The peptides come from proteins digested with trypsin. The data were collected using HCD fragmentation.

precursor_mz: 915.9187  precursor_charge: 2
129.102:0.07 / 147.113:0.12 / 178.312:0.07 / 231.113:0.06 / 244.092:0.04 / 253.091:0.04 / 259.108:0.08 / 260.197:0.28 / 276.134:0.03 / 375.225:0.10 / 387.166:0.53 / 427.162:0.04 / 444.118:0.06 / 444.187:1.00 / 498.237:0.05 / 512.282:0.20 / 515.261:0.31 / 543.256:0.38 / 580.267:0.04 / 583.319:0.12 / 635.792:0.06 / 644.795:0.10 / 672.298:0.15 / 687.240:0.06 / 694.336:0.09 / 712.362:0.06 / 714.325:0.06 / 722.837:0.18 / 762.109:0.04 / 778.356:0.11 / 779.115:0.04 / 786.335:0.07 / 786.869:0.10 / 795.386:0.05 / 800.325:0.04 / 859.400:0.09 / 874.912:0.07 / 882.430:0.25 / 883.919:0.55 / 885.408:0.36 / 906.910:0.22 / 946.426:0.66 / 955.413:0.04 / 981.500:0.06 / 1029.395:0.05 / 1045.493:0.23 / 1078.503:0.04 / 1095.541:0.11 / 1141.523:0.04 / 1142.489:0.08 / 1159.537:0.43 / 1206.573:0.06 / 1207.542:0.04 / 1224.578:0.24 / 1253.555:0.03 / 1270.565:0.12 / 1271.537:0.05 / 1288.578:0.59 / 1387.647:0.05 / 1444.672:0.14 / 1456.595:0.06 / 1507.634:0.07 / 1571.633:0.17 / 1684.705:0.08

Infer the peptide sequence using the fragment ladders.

Precursor at m/z 915.9187 and 2+, hence neutral mass 1829.823 Da.

Beginning at water plus a proton (19.018), read the y ions from the C-terminus:
y1 147.113: +128.095 = K
y2 260.197: +113.084 = L/I
y3 375.225: +115.028 = D
y4 512.282: +137.057 = H
y5 583.319: +71.037 = A
y6 712.362: +129.043 = E
y7 859.400: +147.038 = M(+15.99)
y8 946.426: +87.026 = S
y9 1045.493: +99.067 = V
y10 1159.537: +114.044 = N
y11 1288.578: +129.041 = E
y12 1387.647: +99.069 = V
y13 1444.672: +57.025 = G
Spacing between the final y ion and MH+: 386.16 = a gap (residues unknown)

In the b series, reading runs from the N-terminus and begins at a proton (1.007):
b2 259.108: +258.101 = possibly E + E
b3 387.166: +128.058 = Q
b4 444.187: +57.021 = G
b5 543.256: +99.069 = V
b6 672.298: +129.042 = E
b7 786.335: +114.037 = N
b8 885.408: +99.073 = V
b(n) 1571.633: +686.225 = a gap (residues unknown)
b(n) 1684.705: +113.072 = L/I
Step from the final b ion to the whole peptide (MH+ - H2O): 128.11 = K

From these steps alone: <258.101>QGVENVSM(+15.99)EAHDLK. Each L may be isoleucine.

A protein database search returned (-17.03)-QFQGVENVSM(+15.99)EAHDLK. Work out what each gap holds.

(-17.03)-QF weighs 258.100, for the gap of 258.101.
Its calculated mass is 1829.825 Da, and the precursor gives 1829.823.

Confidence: near certain, 99%
Labelled peaks: 129.10 y1-H2O, 147.11 y1, 231.11 a2, 244.09 internal EN, 253.09 internal HD, 259.11 b2, 260.20 y2, 276.13 internal FQ, 375.23 y3, 387.17 b3, 427.16 b4-NH3, 444.19 b4, 512.28 y4, 515.26 a5, 543.26 b5, 580.27 y10^2+, 583.32 y5, 635.79 y11-H2O^2+, 644.80 y11^2+, 672.30 b6, 694.34 y12^2+, 712.36 y6, 714.33 y13-NH3^2+, 722.84 y13^2+, 778.36 y14-NH3^2+, 786.34 b7, 786.87 y14^2+, 859.40 y7, 882.43 y8-CH4SO, 883.92 prec-CH4SO^2+, 885.41 b8, 906.91 prec-H2O^2+, 946.43 y8, 955.41 b9-NH3, 981.50 y9-CH4SO, 1045.49 y9, 1095.54 y10-CH4SO, 1141.52 y10-H2O, 1159.54 y10, 1224.58 y11-CH4SO, 1270.57 y11-H2O, 1288.58 y11, 1387.65 y12, 1444.67 y13, 1507.63 b14-CH4SO, 1571.63 b14, 1684.71 b15